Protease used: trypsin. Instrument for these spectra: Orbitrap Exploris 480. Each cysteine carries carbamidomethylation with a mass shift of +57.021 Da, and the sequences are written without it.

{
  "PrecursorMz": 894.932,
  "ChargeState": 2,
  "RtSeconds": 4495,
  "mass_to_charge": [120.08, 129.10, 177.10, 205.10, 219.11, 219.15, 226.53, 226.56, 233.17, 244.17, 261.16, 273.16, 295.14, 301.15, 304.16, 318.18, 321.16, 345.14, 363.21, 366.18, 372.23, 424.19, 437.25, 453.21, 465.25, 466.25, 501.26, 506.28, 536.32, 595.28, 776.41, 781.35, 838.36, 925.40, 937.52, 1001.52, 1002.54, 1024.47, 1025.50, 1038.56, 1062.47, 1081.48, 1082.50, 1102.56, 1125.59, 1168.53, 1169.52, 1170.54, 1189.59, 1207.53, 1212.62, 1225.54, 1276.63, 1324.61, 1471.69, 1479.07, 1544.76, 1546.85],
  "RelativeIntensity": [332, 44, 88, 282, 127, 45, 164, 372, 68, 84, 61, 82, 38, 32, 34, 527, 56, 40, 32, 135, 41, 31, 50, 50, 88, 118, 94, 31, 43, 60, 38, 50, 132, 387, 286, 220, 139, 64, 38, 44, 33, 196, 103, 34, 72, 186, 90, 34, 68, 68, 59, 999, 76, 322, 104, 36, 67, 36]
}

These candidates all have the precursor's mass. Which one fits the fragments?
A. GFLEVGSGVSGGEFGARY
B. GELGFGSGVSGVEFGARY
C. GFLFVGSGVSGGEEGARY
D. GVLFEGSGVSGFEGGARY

C
Matched ions (b and y): 4 for A, 1 for B, 14 for C and 1 for D.

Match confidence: 0.99
Fragment ions:
1225.54 y13
318.18 b3
925.40 y9
120.08 imm F
1324.61 y14
205.10 b2
1081.48 y11
1168.53 y12
838.36 y8
466.25 y4
1471.69 y15
465.25 b4
177.10 a2
233.17 int. FL-CO
1207.53 y13-H2O
1024.47 y10
261.16 int. FL
595.28 y5
321.16 y2-NH3
781.35 y7
437.25 a4
304.16 int. FVG